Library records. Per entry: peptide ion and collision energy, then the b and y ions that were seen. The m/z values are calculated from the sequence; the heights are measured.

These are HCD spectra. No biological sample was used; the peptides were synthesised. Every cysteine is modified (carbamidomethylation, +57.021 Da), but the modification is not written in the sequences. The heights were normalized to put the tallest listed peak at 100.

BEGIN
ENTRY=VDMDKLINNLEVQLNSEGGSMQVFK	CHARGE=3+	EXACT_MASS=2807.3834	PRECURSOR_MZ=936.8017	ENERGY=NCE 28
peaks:
147.113 <20> (y(1))
197.128 <12> (y(3)^2)
215.103 <12> (b(2))
294.181 <53> (y(2))
393.250 <15> (y(3))
522.263 <21> (b(9)^2)
589.265 <21> (b(5))
643.326 <25> (b(11)^2)
702.349 <40> (b(6))
739.381 <15> (y(6))
796.402 <24> (y(7))
813.432 <18> (b(14)^2)
815.433 <42> (b(7))
853.424 <94> (y(8))
929.476 <11> (b(8))
982.466 <30> (y(9))
1043.519 <27> (b(9))
1069.498 <54> (y(10))
1156.603 <26> (b(10))
1183.541 <100> (y(11))
1285.646 <40> (b(11))
1296.625 <41> (y(12))
1297.651 <25> (y(23)^2)
1384.714 <22> (b(12))
1424.684 <24> (y(13))
1512.773 <18> (b(13))
END

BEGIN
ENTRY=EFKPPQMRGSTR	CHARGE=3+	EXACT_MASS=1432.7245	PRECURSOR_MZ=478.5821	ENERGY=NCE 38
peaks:
175.119 <16> (y(1))
276.167 <3> (y(2))
277.118 <1> (b(2))
354.185 <1> (y(6)^2)
418.214 <2> (y(7)^2)
420.220 <4> (y(4))
466.740 <35> (y(8)^2)
515.267 <100> (y(9)^2)
579.314 <9> (y(10)^2)
652.848 <1> (y(11)^2)
858.418 <1> (b(7))
932.473 <1> (y(8))
END

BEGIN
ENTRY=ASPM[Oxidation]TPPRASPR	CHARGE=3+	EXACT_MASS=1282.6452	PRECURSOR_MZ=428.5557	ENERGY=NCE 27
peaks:
159.076 <14> (b(2))
175.119 <1> (y(1))
272.172 <1> (y(2))
342.201 <1> (y(6)^2)
359.204 <1> (y(3))
390.727 <16> (y(7)^2)
427.713 <1> (b(8)^2)
430.241 <1> (y(4))
441.251 <27> (y(8)^2)
514.769 <30> (y(9)^2)
563.295 <100> (y(10)^2)
606.811 <3> (y(11)^2)
780.448 <1> (y(7))
END